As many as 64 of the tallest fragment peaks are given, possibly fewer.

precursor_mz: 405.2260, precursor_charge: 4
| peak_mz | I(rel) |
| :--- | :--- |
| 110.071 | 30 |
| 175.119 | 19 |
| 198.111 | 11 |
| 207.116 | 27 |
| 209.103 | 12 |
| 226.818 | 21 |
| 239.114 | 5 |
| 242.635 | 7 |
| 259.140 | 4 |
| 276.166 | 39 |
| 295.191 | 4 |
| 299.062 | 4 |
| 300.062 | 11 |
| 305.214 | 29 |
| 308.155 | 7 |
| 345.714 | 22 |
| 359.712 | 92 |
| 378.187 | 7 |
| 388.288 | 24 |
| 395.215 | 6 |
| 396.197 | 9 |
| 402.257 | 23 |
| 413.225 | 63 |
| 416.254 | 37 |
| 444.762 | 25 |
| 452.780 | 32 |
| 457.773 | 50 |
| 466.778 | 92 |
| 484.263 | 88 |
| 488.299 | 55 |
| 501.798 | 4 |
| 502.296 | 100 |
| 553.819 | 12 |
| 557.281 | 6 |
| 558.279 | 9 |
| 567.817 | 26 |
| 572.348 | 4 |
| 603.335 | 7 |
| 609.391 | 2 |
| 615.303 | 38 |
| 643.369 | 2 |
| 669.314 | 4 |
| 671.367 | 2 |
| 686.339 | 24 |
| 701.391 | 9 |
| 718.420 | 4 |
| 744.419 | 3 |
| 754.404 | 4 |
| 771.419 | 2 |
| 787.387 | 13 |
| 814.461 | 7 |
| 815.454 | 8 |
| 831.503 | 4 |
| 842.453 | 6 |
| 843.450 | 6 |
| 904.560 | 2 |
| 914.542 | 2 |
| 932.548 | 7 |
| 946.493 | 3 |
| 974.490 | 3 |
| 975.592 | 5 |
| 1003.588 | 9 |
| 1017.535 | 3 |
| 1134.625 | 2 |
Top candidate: [TMTpro]-RAGEITAMAHTR
Conf.: 0.99
Modifications: a TMTpro tag on the N-terminus; Molecular formula: C61[13C]7H117N21[15N]2O20S; Monoisotopic mass: 1616.8741 Da; Precursor mass error: +0.5 ppm; Intensity explained: 74%; Backbone bonds with an ion: 9 of 11; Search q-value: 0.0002; Residues whose order the peaks leave open: R1-G3
What each peak is: 502.296: b7++, 466.778: b6++, 359.712: b4++, 484.263: y4, 413.225: y3, 457.773: b6-H2O++, 276.166: y2, 615.303: y5, 416.254: b5++, 110.071: imm(H), 305.214: intact tag, 207.116: y3++, 567.817: b8++, 686.339: y6, 175.119: y1, 787.387: y7, 209.103: int(AH), 198.111: y3-H2O++, 1003.588: b7, 396.197: y3-NH3, 701.391: b4-NH3, 308.155: y5++, 242.635: y4++, 932.548: b6, 603.335: b9++, 395.215: y3-H2O, 239.114: int(HT), 975.592: a7, 572.348: b3-NH3, 718.420: b4, 669.314: y6-NH3, 259.140: y2-NH3, 295.191: b3++, 831.503: b5, 914.542: b6-H2O, 1134.625: b8

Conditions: The protein sample was treated with trypsin for digestion. Instrument for these spectra: Orbitrap Fusion Lumos.